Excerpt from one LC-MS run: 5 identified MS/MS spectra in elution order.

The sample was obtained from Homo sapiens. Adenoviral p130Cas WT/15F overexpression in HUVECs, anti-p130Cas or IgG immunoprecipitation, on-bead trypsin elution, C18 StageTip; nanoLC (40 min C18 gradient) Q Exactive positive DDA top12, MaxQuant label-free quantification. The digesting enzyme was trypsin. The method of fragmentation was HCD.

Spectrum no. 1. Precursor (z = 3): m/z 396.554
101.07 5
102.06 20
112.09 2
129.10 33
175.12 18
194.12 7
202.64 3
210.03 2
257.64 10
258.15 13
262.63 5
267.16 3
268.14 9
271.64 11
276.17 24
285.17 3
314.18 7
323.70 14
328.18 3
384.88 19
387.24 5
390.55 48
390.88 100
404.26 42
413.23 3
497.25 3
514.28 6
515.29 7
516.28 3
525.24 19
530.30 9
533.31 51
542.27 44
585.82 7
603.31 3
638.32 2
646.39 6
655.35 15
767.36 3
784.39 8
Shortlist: {"QRQELEKTR": "99%"}
Elemental formula: C48H86N18O17 | Protein's organism: Homo sapiens | Neutral mass: 1186.640 Da | Residues whose order the peaks leave open: none
Annotation: 175.12 y(1), 276.17 y(2), 404.26 y(3), 202.64 y(3)^2, 533.31 y(4), 267.16 y(4)^2, 646.39 y(5), 323.70 y(5)^2, 530.30 y(8)^2, 285.17 b(2), 413.23 b(3), 542.27 b(4), 271.64 b(4)^2, 655.35 b(5), 328.18 b(5)^2, 784.39 b(6), 387.24 y(3)-NH3, 194.12 y(3)-NH3^2, 515.29 y(4)-H2O, 516.28 y(4)-NH3, 258.15 y(4)-H2O^2, 268.14 b(2)-NH3, 525.24 b(4)-NH3, 262.63 b(4)-H2O^2, 638.32 b(5)-NH3, 101.07 a(1), 514.28 a(4), 390.55 precursor-H2O^3, 390.88 precursor-NH3^3, 102.06 imm E, 112.09 imm R-NH3

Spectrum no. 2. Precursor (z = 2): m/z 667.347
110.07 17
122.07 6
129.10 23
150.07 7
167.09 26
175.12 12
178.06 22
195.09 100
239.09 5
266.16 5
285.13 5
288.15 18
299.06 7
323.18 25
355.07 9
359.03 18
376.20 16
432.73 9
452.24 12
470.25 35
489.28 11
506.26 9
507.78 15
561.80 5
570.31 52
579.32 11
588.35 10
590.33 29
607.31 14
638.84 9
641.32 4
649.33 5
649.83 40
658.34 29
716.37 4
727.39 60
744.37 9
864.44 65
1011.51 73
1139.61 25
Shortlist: {"GHKFHHTIGGSR": "90%"}
Elemental formula: C58H88N22O15 | Protein's organism: Homo sapiens | Neutral mass: 1332.679 Da | Residues whose order the peaks leave open: G9-S11
Annotation: 175.12 y(1), 376.20 y(4), 489.28 y(5), 590.33 y(6), 727.39 y(7), 864.44 y(8), 432.73 y(8)^2, 1011.51 y(9), 506.26 y(9)^2, 1139.61 y(10), 570.31 y(10)^2, 638.84 y(11)^2, 195.09 b(2), 323.18 b(3), 470.25 b(4), 607.31 b(5), 744.37 b(6), 561.80 y(10)-NH3^2, 452.24 b(4)-H2O, 167.09 a(2), 579.32 a(5), 716.37 a(6), 658.34 precursor-H2O^2, 266.16 internal HK, 285.13 internal FH, 110.07 imm H

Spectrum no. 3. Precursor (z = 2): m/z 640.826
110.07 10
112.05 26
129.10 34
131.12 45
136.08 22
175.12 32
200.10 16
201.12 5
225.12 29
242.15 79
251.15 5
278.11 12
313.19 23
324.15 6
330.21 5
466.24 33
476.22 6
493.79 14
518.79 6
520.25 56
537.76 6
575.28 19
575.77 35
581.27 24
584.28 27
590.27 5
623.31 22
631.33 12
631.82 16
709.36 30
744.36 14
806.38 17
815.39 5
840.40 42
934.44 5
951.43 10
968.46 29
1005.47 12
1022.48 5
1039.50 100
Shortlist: {"LQAQMKDYQR": "99%"}
Elemental formula: C54H89N17O17S | Protein's organism: Homo sapiens | Neutral mass: 1279.637 Da | Residues whose order the peaks leave open: Y8-Q9
Annotation: 175.12 y(1), 466.24 y(3), 581.27 y(4), 709.36 y(5), 840.40 y(6), 968.46 y(7), 1039.50 y(8), 520.25 y(8)^2, 584.28 y(9)^2, 242.15 b(2), 313.19 b(3), 951.43 y(7)-NH3, 476.22 y(7)-NH3^2, 1022.48 y(8)-NH3, 575.28 y(9)-H2O^2, 575.77 y(9)-NH3^2, 225.12 b(2)-NH3, 631.82 precursor-H2O^2, 200.10 internal QA, 136.08 imm Y

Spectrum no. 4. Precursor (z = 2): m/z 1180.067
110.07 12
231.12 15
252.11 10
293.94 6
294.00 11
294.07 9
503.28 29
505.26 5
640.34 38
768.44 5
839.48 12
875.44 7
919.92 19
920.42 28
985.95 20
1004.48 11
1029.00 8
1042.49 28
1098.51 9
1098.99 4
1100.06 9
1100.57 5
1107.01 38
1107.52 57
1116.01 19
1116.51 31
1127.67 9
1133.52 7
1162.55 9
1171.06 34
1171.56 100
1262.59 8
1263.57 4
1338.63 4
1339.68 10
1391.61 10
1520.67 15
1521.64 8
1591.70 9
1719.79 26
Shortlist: {"NSFREQLEEEEEAKHNLEK": "99%"}
Elemental formula: C99H155N29O38 | Protein's organism: Homo sapiens | Neutral mass: 2358.119 Da | Residues whose order the peaks leave open: N1-R4, E5-L7
Annotation: 503.28 y(4), 640.34 y(5), 768.44 y(6), 839.48 y(7), 505.26 b(4), 875.44 b(7), 1004.48 b(8), 1133.52 b(9), 1391.61 b(11), 1520.67 b(12), 1591.70 b(13), 1719.79 b(14), 985.95 b(16)^2, 1042.49 b(17)^2, 1107.01 b(18)^2, 1338.63 y(11)-NH3, 919.92 b(15)-H2O^2, 920.42 b(15)-NH3^2, 1098.51 b(18)-NH3^2, 1171.06 precursor-H2O^2, 1171.56 precursor-NH3^2, 252.11 internal HN, 110.07 imm H, 1107.52 b(18)^2+i

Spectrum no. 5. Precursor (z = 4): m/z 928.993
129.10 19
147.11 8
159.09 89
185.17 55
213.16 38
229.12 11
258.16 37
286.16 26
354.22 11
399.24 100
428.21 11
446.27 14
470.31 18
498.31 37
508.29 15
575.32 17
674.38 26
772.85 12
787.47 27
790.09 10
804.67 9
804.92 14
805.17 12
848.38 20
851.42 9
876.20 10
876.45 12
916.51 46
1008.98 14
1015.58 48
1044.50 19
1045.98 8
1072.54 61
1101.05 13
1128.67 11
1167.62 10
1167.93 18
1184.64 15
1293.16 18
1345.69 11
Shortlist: {"LVWVPSDKSGFEPASLKEEVGEEAIVELVENGKK": "90%"}
Elemental formula: C167H266N40O55 | Protein's organism: Homo sapiens | Neutral mass: 3711.943 Da | Residues whose order the peaks leave open: L1-V2, P5-E12, P13-A24, N31-K33
Annotation: 147.11 y(1), 446.27 y(4), 575.32 y(5), 674.38 y(6), 787.47 y(7), 916.51 y(8), 1015.58 y(9), 508.29 y(9)^2, 1128.67 y(10), 1184.64 y(22)^2, 790.09 y(22)^3, 1072.54 y(30)^3, 213.16 b(2), 399.24 b(3), 498.31 b(4), 1345.69 b(12), 129.10 y(1)-H2O, 185.17 a(2), 470.31 a(4), 229.12 internal EV, 258.16 internal VW-CO, 286.16 internal VW, 428.21 internal PSDK, 159.09 imm W